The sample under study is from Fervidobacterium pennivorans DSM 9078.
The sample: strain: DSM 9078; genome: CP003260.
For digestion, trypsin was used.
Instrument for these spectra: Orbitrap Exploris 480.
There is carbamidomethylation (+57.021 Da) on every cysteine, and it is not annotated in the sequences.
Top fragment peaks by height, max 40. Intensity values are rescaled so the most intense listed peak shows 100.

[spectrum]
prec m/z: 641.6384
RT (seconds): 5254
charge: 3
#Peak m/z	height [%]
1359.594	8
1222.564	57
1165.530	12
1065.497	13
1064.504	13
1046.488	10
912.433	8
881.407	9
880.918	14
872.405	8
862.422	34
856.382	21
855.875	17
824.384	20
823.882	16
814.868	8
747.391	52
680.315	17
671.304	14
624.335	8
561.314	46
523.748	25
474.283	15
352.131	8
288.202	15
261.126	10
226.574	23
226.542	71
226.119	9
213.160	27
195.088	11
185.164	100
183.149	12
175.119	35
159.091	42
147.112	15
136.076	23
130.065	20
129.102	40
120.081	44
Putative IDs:
  VLM[Oxidation]GFHGTW[Oxidation]DWSWIR - high
Modifications: oxidation on M3 and oxidation on W9
Molecular formula: C91H123N23O22S
Calculated mass: 1921.8934 Da
Precursor mass error: -0.0 ppm
Bond coverage: 12 of 14
Protein match: ABC-type sugar transport system, periplasmic component (Ferpe_0452, H9UAP9)
Protein positions: 264-278
Organism: Fervidobacterium pennivorans
Residues the ladder does not order: M3-F5
Identified fragments: 120.081 = imm F | 159.091 = imm W | 175.119 = y1 | 185.164 = a2 | 195.088 = int HG | 213.160 = b2 | 261.126 = int LM[Oxidation] | 288.202 = y2 | 352.131 = int M[Oxidation]GF | 474.283 = y3 | 523.748 = y7-H2O^2 | 561.314 = y4 | 671.304 = y10-H2O^2 | 680.315 = y10^2 | 747.391 = y5 | 823.882 = y13-CH4SO^2 | 824.384 = y13-CH4SO^2 M+1 | 855.875 = y13^2 | 856.382 = y13^2 M+1 | 862.422 = y6 | 912.433 = y14^2 | 1046.488 = y7-H2O | 1064.504 = y7 | 1165.530 = y8 | 1222.564 = y9